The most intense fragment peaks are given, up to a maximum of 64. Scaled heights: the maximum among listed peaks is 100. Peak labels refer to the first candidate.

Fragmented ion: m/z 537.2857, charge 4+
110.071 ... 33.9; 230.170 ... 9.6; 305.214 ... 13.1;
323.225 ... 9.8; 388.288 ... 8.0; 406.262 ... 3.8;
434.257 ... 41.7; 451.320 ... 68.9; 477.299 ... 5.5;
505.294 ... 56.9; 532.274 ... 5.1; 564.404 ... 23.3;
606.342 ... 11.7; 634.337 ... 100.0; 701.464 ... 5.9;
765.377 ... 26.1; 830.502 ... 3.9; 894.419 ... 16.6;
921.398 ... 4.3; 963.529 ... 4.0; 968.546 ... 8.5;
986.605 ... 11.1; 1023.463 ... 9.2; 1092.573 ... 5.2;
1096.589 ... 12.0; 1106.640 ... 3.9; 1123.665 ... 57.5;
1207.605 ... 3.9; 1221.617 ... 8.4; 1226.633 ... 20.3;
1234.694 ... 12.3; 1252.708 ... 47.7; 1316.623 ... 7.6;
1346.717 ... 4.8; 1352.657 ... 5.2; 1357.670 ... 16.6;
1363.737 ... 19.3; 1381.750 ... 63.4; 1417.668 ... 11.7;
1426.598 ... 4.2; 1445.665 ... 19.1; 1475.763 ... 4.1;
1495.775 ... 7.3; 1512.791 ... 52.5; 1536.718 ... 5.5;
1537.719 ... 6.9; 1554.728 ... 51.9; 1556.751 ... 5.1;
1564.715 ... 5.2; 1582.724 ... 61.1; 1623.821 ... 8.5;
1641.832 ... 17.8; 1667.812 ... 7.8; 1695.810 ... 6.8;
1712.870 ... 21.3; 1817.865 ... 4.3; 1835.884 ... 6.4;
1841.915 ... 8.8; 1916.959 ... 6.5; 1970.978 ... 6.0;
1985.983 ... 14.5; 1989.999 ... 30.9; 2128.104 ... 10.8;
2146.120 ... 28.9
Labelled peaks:
| m/z | ion |
|---|---|
| 634.337 | b3 |
| 451.320 | y1 |
| 1381.750 | y8 |
| 1582.724 | b10 |
| 1123.665 | y6 |
| 505.294 | b2 |
| 1512.791 | y9 |
| 1554.728 | a10 |
| 1252.708 | y7 |
| 434.257 | b1 |
| 110.071 | imm(H) |
| 2146.120 | p |
| 765.377 | b4 |
| 564.404 | y2 |
| 1712.870 | y11 |
| 1363.737 | y8-H2O |
| 1445.665 | b9 |
| 1641.832 | y10 |
| 894.419 | b5 |
| 305.214 | whole tag |
| 1234.694 | y7-H2O |
| 606.342 | a3 |
| 1417.668 | a9 |
| 986.605 | y5 |
| 1023.463 | b6 |
| 1623.821 | y10-H2O |
| 1667.812 | a11 |
| 1316.623 | b8 |
| 1495.775 | y9-NH3 |
| 1695.810 | b11 |
| 701.464 | y3 |
| 477.299 | a2 |
| 1564.715 | b10-H2O |
| 1106.640 | y6-NH3 |
| 830.502 | y4 |
| 406.262 | a1 |
Best candidate: [+304.2071]-EAEMEEHREHIK[+304.2071]
ID confidence: high
PTMs: a TMTpro tag on the N-terminus and a TMTpro tag on K12
Theoretical neutral mass: 2145.1134 Da
Mass error: +0.1 ppm
Explained intensity: 80%
Cleavages seen: 11 of 11
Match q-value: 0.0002
Neutral mass: 2145.114 Da
Order not shown by the fragments: none

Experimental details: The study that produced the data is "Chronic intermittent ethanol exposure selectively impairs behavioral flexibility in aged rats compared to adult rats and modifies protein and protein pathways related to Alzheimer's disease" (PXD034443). The sample was taken from Rattus norvegicus. Experimental condition: material: hippocampus; time: young adult (8 weeks old at start); tmt mix: ethanol gavage and water gavage rats; fraction: 9. Protease: trypsin. Data were collected on Q Exactive HF.